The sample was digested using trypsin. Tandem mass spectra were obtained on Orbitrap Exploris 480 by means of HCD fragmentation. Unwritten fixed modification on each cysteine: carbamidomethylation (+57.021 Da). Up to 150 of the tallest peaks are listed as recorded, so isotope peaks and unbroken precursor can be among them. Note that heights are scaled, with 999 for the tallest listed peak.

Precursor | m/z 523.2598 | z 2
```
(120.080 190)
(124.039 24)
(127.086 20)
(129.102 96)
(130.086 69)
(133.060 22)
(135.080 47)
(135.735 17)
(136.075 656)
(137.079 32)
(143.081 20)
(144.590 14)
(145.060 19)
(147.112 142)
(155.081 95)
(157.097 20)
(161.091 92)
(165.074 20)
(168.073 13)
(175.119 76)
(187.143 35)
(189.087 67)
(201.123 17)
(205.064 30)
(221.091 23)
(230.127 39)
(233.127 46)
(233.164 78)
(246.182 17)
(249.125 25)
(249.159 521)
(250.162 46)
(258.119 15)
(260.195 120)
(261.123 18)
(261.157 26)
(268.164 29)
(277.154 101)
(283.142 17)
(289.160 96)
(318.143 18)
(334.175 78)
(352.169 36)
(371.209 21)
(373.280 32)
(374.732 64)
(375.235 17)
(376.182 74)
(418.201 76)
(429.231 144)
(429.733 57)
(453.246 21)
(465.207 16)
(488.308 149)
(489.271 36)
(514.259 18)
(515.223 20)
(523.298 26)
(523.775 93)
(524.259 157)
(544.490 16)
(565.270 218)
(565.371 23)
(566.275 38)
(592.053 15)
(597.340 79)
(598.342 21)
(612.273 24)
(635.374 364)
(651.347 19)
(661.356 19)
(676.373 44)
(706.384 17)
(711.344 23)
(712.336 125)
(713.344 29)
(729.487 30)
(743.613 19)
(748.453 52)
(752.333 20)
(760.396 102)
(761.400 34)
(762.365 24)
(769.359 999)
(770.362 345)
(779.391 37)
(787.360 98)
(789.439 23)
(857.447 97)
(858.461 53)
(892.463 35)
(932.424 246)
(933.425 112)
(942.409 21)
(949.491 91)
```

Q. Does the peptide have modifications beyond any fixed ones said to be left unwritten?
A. No.

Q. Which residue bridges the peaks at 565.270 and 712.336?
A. It works out to 147.066, which fits phenylalanine (F) (residue mass 147.068).

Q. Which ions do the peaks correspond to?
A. 175.119 = y1 +R; 289.160 = y3 +GG; 418.201 = y4 +E; 565.270 = y5 +F; 283.142 = y5++; 712.336 = y6 +F; 769.359 = y7 +G; 932.424 = y8 +Y; 277.154 = b2 +LY; 334.175 = b3 +G; 752.333 = y7-NH3; 376.182 = y7-H2O++; 249.159 = a2; 514.259 = parent-H2O++; 221.091 = int. YG; 515.223 = int. YGFF; 120.080 = Imm-F; 136.075 = Imm-Y; 137.079 = Imm-Y 13C; 250.162 = a2 13C; 566.275 = y5 13C; 713.344 = y6 13C; 770.362 = y7 13C; 933.425 = y8 13C

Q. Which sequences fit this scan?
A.
#1 LYGFFEGGR [very high, 99%]

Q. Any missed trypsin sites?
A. No missed cleavages.

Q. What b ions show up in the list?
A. b2 and b3.

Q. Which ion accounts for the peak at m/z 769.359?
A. m/z 769.359 represents y7, namely the last 7 residues (GFFEGGR), charge 1+.

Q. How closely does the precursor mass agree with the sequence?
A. Expected m/z 523.2587; deviation +2.1 ppm.